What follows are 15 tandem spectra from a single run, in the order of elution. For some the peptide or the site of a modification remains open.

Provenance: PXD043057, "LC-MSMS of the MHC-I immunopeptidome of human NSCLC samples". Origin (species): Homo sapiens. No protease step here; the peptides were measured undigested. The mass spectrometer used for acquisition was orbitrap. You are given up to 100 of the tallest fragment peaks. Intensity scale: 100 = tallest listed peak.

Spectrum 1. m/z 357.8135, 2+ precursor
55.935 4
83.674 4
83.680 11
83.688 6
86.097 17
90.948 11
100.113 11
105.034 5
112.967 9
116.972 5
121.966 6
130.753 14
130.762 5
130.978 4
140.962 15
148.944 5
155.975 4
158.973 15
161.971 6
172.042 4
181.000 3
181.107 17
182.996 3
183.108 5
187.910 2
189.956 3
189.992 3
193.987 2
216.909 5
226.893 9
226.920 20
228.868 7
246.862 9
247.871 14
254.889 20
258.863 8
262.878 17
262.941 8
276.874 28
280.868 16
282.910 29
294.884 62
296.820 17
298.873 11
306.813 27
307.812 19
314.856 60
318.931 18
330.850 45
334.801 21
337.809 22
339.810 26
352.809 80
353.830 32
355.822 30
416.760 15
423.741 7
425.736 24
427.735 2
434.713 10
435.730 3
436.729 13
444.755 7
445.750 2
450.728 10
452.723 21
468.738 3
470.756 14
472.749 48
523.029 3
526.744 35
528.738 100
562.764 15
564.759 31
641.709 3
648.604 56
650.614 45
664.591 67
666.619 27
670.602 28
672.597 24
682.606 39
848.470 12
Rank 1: unknown

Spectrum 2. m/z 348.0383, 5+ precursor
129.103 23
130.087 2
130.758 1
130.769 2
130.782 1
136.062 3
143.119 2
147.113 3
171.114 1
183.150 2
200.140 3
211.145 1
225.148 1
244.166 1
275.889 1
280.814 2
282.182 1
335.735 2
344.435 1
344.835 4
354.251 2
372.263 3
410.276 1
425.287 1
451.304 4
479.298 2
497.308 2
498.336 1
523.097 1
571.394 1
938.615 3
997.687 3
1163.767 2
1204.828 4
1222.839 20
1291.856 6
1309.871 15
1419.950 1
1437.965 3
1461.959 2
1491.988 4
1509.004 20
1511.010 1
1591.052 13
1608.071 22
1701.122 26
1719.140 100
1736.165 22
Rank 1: KVAKSPKKAKVAKPKK
Reliability: almost certain
Precursor mass error: -0.5 ppm; Share of listed intensity explained: 51%; Backbone bonds with an ion: 12 of 15; Species: Homo sapiens
Identified fragments: 147.113 (y1), 372.263 (y3), 571.394 (y5), 335.735 (y6++), 997.687 (y9), 1222.839 (y11), 1309.871 (y12), 1437.965 (y13), 1509.004 (y14), 1608.071 (y15), 938.615 (b9), 1461.959 (b14), 129.103 (y1-H2O), 130.087 (y1-NH3), 354.251 (y3-H2O), 1291.856 (y12-H2O), 1419.950 (y13-H2O), 1491.988 (y14-NH3), 1591.052 (y15-NH3), 211.145 (b2-NH3), 282.182 (b3-NH3), 410.276 (b4-NH3), 497.308 (b5-NH3), 425.287 (b8-H2O++), 344.435 (parent-H2O^5), 1736.165 (parent)

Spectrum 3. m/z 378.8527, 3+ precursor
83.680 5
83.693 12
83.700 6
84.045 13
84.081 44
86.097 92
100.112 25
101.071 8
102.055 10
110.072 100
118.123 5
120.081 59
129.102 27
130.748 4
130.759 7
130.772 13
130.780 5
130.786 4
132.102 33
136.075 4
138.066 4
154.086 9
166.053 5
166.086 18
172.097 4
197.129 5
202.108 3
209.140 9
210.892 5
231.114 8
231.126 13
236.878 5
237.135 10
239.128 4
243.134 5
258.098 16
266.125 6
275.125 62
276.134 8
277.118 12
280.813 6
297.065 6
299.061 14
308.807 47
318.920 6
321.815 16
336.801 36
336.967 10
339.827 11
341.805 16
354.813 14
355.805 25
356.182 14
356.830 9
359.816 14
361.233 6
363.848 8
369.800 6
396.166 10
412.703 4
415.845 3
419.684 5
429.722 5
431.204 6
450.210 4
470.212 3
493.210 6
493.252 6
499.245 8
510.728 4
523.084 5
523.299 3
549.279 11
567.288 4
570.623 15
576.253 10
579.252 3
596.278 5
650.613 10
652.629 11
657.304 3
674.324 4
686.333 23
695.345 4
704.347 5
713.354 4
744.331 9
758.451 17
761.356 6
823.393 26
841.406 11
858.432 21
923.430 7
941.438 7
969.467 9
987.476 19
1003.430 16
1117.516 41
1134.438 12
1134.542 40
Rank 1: HHVSDKHQF
Reliability: almost certain
Precursor mass error: -0.3 ppm; Share of listed intensity explained: 37%; Backbone bonds with an ion: 8 of 8; Species: Homo sapiens
Identified fragments: 166.086 (y1), 431.204 (y3), 674.324 (y5), 761.356 (y6), 499.245 (y8++), 275.125 (b2), 138.066 (b2++), 231.114 (b4++), 576.253 (b5), 704.347 (b6), 841.406 (b7), 969.467 (b8), 276.134 (y2-H2O), 277.118 (y2-NH3), 657.304 (y5-NH3), 744.331 (y6-NH3), 356.182 (b3-H2O), 686.333 (b6-H2O), 823.393 (b7-H2O), 1134.542 (parent), 84.045 (immonium Q-NH3), 84.081 (immonium K-NH3), 101.071 (immonium Q), 110.072 (immonium H), 120.081 (immonium F)

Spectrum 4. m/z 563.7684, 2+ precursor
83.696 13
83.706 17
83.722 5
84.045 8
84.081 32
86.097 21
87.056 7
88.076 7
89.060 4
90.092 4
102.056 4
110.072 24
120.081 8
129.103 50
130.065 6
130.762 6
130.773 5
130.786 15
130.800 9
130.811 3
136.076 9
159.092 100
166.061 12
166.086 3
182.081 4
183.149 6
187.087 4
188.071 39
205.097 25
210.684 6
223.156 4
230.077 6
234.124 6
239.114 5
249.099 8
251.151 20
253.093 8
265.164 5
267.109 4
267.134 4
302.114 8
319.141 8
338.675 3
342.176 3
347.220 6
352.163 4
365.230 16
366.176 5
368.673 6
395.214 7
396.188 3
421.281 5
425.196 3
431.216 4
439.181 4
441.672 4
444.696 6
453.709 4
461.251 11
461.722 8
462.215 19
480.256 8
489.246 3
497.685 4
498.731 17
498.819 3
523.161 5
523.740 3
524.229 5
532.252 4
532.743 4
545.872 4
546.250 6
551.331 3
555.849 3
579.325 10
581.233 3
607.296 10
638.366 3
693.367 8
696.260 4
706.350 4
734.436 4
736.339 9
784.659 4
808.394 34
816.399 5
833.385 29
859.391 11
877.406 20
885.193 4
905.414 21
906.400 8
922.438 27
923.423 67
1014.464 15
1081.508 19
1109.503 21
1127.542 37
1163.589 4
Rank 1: KVHDVNDNW
Reliability: almost certain
Precursor mass error: +1.7 ppm; Share of listed intensity explained: 32%; Backbone bonds with an ion: 6 of 8; Species: Homo sapiens
Identified fragments: 205.097 (y1), 319.141 (y2), 365.230 (b3), 480.256 (b4), 579.325 (b5), 693.367 (b6), 808.394 (b7), 922.438 (b8), 461.722 (b8++), 187.087 (y1-H2O), 302.114 (y2-NH3), 441.672 (y7-NH3++), 347.220 (b3-H2O), 338.675 (b6-NH3++), 396.188 (b7-NH3++), 905.414 (b8-NH3), 551.331 (a5), 352.163 (int VHD), 84.081 (immonium K-NH3), 87.056 (immonium N), 110.072 (immonium H), 159.092 (immonium W)

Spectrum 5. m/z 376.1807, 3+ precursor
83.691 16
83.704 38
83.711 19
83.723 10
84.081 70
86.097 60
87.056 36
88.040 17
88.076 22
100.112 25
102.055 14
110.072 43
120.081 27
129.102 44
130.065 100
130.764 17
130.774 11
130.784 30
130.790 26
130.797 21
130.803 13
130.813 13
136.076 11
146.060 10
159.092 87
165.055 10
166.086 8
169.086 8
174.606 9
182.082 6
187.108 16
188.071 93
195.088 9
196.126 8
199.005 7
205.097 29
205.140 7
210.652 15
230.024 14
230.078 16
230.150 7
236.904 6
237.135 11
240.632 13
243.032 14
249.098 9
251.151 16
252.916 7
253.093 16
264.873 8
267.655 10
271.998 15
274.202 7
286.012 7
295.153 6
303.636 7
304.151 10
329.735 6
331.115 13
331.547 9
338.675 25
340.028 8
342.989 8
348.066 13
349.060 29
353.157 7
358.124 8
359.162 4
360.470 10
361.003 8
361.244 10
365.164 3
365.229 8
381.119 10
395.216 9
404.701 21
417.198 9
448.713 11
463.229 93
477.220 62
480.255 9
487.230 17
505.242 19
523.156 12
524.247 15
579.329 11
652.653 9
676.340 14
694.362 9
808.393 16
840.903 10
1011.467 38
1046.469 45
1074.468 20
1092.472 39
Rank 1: KVHDVNDNW
Reliability: almost certain
Precursor mass error: -0.0 ppm; Share of listed intensity explained: 27%; Backbone bonds with an ion: 5 of 8; Species: Homo sapiens
Identified fragments: 205.097 (y1), 365.229 (b3), 480.255 (b4), 240.632 (b4++), 579.329 (b5), 808.393 (b7), 404.701 (b7++), 174.606 (b3-NH3++), 463.229 (b4-NH3), 676.340 (b6-NH3), 338.675 (b6-NH3++), 84.081 (immonium K-NH3), 87.056 (immonium N), 88.040 (immonium D), 110.072 (immonium H), 159.092 (immonium W)

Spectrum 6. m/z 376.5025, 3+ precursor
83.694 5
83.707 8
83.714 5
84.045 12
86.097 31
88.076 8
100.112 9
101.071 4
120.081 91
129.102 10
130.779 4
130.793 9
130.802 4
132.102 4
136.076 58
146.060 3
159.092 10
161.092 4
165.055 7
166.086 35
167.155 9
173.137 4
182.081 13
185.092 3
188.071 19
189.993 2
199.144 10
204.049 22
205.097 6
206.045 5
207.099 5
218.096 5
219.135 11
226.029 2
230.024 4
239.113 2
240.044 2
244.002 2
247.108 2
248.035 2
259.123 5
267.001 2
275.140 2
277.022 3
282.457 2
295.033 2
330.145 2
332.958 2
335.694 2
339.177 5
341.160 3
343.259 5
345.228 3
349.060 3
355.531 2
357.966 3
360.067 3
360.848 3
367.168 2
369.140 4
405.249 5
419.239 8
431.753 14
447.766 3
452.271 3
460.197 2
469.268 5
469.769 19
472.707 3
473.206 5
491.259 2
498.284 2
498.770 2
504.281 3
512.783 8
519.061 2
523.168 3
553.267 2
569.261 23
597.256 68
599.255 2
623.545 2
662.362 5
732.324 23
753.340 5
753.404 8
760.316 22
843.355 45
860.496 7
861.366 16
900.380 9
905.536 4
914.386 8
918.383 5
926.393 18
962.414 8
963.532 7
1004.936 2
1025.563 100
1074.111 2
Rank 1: MRDGHYTTF
Reliability: highly likely
Precursor mass error: -0.8 ppm; Share of listed intensity explained: 40%; Backbone bonds with an ion: 5 of 8; Species: Homo sapiens
Identified fragments: 166.086 (y1), 460.197 (b4), 597.256 (b5), 760.316 (b6), 861.366 (b7), 962.414 (b8), 843.355 (b7-H2O), 472.707 (b8-H2O++), 569.261 (a5), 732.324 (a6), 120.081 (immonium F), 136.076 (immonium Y)

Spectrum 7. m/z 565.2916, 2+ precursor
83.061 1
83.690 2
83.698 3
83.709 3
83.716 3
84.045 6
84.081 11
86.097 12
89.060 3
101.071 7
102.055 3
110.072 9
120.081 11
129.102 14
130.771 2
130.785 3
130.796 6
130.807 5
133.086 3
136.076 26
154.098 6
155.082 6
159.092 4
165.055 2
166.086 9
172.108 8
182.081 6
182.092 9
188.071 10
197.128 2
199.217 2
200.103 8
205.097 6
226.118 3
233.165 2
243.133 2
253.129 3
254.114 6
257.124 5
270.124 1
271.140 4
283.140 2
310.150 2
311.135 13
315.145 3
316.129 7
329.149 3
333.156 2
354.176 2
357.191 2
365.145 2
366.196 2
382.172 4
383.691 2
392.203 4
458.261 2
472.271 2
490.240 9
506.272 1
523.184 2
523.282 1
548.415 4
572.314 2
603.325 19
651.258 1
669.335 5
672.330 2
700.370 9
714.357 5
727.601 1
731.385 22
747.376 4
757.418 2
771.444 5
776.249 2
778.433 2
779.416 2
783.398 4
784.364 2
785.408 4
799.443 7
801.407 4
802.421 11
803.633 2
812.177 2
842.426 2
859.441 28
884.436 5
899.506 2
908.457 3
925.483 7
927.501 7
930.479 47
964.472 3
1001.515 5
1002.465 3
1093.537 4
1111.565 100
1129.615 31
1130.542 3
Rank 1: QAAGAQLREW
Reliability: almost certain
Precursor mass error: +0.9 ppm; Share of listed intensity explained: 40%; Backbone bonds with an ion: 8 of 9; Species: Homo sapiens
Identified fragments: 205.097 (y1), 490.240 (y3), 603.325 (y4), 731.385 (y5), 366.196 (y5++), 802.421 (y6), 859.441 (y7), 930.479 (y8), 1001.515 (y9), 200.103 (b2), 271.140 (b3), 925.483 (b9), 316.129 (y2-H2O), 714.357 (y5-NH3), 357.191 (y5-H2O++), 182.092 (b2-H2O), 253.129 (b3-H2O), 254.114 (b3-NH3), 310.150 (b4-H2O), 311.135 (b4-NH3), 382.172 (b5-NH3), 778.433 (b8-H2O), 779.416 (b8-NH3), 908.457 (b9-NH3), 101.071 (a1), 172.108 (a2), 257.124 (int GAQ), 84.045 (immonium E-H2O), 86.097 (immonium L/I), 102.055 (immonium E), 159.092 (immonium W)

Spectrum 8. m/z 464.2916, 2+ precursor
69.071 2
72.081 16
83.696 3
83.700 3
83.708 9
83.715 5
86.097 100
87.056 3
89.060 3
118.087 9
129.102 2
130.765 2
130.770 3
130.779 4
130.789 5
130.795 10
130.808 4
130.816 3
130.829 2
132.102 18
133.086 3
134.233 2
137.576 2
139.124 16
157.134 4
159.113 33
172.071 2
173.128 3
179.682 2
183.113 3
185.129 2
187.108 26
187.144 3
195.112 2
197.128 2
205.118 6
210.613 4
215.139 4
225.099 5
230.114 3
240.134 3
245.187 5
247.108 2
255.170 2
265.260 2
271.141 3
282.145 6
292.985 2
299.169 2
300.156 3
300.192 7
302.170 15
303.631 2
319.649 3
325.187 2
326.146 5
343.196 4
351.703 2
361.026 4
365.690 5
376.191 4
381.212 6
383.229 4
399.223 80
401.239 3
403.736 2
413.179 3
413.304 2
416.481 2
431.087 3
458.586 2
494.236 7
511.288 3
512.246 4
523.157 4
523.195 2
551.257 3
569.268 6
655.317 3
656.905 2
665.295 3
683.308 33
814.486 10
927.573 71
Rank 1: no reliable match

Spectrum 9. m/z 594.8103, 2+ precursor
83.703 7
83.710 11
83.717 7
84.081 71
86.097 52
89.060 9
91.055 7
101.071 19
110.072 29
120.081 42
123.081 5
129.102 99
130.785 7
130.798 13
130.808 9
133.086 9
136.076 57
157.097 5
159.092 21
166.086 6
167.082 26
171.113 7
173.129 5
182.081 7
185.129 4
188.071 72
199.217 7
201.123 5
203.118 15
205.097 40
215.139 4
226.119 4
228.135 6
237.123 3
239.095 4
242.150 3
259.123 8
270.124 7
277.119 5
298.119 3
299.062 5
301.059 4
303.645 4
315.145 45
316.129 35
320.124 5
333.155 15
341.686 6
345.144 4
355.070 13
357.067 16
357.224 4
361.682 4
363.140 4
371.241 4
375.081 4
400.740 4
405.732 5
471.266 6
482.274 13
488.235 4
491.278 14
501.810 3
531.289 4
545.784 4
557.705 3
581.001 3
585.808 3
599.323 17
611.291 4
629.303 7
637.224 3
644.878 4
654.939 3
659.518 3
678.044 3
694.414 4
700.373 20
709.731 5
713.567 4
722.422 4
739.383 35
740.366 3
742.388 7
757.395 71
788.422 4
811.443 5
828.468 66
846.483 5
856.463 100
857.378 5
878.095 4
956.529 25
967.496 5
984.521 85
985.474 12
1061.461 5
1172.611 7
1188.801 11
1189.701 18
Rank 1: RSLNQTGVQW
Reliability: almost certain
Precursor mass error: +1.1 ppm; Share of listed intensity explained: 45%; Backbone bonds with an ion: 7 of 9; Species: Homo sapiens
Identified fragments: 205.097 (y1), 333.155 (y2), 357.224 (b3), 471.266 (b4), 599.323 (b5), 700.373 (b6), 757.395 (b7), 856.463 (b8), 984.521 (b9), 315.145 (y2-H2O), 316.129 (y2-NH3), 341.686 (b6-H2O++), 739.383 (b7-H2O), 740.366 (b7-NH3), 967.496 (b9-NH3), 828.468 (a8), 956.529 (a9), 585.808 (parent-H2O++), 86.097 (immonium L/I), 101.071 (immonium Q), 159.092 (immonium W)

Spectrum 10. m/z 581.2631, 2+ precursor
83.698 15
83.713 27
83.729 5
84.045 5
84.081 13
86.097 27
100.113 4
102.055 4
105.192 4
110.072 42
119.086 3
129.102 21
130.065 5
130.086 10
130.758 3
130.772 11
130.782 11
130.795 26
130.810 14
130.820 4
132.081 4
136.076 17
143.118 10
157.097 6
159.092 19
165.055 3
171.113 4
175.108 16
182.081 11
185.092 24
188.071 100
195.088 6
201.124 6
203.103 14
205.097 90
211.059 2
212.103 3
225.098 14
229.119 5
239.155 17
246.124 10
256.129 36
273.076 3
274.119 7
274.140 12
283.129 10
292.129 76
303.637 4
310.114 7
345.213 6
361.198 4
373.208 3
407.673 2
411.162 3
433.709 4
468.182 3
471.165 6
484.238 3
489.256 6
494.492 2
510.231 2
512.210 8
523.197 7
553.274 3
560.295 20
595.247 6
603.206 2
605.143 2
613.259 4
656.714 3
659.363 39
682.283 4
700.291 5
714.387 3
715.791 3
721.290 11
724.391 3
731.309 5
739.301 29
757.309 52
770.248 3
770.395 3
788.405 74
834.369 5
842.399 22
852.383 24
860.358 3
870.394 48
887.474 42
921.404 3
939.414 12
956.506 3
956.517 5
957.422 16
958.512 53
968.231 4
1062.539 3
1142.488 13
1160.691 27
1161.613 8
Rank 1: GHDTTTSGISW
Reliability: almost certain
Precursor mass error: +1.6 ppm; Share of listed intensity explained: 36%; Backbone bonds with an ion: 9 of 10; Species: Homo sapiens
Identified fragments: 205.097 (y1), 292.129 (y2), 195.088 (b2), 310.114 (b3), 411.162 (b4), 512.210 (b5), 613.259 (b6), 700.291 (b7), 757.309 (b8), 870.394 (b9), 957.422 (b10), 274.119 (y2-H2O), 595.247 (b6-H2O), 682.283 (b7-H2O), 739.301 (b8-H2O), 852.383 (b9-H2O), 939.414 (b10-H2O), 842.399 (a9), 86.097 (immonium L/I), 110.072 (immonium H), 159.092 (immonium W)
Likely co-fragmented peptide: TTAVEVAQRW/2 at m/z 580.81, with 203.103 (b2), 274.140 (b3), 361.198 (y2), 373.208 (b4), 489.256 (y3), 560.295 (y4), 659.363 (y5), 788.405 (y6), 887.474 (y7), 956.517 (b9), 958.512 (y8)

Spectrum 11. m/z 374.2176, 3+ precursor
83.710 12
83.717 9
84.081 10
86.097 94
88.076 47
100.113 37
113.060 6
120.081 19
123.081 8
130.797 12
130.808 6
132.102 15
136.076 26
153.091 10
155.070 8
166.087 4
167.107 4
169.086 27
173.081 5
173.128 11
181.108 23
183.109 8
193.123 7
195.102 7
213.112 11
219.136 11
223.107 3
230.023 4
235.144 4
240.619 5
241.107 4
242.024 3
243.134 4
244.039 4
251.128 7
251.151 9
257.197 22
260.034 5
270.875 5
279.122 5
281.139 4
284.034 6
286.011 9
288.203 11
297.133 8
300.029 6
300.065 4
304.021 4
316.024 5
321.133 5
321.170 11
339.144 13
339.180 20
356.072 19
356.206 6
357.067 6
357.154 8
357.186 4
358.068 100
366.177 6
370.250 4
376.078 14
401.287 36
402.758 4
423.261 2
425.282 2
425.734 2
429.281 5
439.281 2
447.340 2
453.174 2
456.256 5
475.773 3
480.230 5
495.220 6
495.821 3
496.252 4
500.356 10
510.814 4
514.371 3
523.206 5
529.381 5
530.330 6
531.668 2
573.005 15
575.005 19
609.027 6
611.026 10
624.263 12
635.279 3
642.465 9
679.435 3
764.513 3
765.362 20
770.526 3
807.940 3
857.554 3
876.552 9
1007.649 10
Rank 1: none found

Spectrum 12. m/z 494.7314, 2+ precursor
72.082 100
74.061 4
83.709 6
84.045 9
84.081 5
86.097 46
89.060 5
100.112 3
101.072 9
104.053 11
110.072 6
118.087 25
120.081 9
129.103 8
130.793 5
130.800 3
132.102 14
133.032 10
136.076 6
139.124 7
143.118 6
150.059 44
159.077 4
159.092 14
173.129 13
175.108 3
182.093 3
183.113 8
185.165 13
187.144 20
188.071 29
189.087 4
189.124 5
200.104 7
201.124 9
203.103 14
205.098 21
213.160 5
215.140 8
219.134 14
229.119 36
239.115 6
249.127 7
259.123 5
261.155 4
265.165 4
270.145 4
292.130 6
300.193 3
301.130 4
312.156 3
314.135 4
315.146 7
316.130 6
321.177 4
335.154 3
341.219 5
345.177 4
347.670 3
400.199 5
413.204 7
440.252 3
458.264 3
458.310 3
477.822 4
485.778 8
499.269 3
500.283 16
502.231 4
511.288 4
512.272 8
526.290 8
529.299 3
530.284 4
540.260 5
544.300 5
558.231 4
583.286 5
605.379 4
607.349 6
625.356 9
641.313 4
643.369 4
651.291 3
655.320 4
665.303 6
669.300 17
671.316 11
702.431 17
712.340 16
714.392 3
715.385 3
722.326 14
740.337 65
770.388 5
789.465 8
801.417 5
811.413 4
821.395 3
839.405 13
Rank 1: THGPFEAVM
Reliability: almost certain
Precursor mass error: -0.2 ppm; Share of listed intensity explained: 34%; Backbone bonds with an ion: 5 of 8; Species: Homo sapiens
Identified fragments: 150.059 (y1), 249.127 (y2), 239.115 (b2), 540.260 (b5), 669.300 (b6), 335.154 (b6++), 740.337 (b7), 839.405 (b8), 651.291 (b6-H2O), 722.326 (b7-H2O), 821.395 (b8-H2O), 74.061 (a1), 712.340 (a7), 811.413 (a8), 72.082 (immonium V), 84.045 (immonium E-H2O), 104.053 (immonium M), 110.072 (immonium H), 120.081 (immonium F)

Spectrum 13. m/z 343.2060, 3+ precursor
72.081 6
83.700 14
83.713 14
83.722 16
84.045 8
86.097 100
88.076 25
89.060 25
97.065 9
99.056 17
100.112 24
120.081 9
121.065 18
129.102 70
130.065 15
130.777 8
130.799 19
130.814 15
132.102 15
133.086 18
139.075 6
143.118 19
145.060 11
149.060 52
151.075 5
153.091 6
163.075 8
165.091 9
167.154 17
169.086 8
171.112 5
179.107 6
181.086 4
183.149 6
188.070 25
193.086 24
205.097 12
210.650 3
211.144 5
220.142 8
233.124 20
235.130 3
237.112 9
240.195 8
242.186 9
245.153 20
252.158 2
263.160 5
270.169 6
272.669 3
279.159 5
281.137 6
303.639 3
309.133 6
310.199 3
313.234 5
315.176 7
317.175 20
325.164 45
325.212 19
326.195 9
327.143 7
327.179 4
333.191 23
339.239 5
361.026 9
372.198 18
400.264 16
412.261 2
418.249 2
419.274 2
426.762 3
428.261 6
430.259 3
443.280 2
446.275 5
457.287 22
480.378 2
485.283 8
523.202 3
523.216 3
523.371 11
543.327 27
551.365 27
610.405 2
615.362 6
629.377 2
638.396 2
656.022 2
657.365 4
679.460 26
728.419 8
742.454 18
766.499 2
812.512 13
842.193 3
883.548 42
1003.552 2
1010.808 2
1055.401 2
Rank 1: GSARLPLKW
Reliability: almost certain
Precursor mass error: -1.2 ppm; Share of listed intensity explained: 24%; Backbone bonds with an ion: 7 of 8; Species: Homo sapiens
Identified fragments: 205.097 (y1), 333.191 (y2), 446.275 (y3), 543.327 (y4), 812.512 (y6), 883.548 (y7), 145.060 (b2), 372.198 (b4), 485.283 (b5), 412.261 (b8++), 428.261 (y3-H2O), 457.287 (a5), 315.176 (int SAR), 339.239 (int PLK), 86.097 (immonium L/I)

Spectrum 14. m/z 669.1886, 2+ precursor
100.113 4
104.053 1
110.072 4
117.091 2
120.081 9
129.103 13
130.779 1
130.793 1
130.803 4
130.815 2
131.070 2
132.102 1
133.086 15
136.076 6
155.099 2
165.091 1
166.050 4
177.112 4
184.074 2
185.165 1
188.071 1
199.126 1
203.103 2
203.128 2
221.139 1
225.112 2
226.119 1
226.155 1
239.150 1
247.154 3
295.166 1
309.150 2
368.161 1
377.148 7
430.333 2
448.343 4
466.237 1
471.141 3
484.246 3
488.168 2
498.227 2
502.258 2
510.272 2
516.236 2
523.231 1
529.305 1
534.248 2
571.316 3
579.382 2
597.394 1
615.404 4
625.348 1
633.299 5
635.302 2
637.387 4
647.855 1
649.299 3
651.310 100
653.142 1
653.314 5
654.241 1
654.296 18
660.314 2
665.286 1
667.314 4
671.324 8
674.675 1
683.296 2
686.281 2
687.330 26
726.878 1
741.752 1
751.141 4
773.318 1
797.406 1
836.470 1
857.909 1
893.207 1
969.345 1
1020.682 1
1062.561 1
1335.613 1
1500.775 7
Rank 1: no confident match

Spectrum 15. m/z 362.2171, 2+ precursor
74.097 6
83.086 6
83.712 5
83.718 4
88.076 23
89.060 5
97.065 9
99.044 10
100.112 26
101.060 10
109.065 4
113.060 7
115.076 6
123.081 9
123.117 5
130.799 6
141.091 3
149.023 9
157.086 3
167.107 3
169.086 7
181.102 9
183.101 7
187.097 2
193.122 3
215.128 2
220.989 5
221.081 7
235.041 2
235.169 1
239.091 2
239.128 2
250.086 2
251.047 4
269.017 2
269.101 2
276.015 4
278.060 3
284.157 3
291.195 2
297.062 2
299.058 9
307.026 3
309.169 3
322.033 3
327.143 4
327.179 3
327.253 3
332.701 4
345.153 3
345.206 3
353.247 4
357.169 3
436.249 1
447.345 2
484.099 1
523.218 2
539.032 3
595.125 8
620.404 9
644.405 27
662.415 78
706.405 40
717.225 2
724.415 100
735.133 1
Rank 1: unknown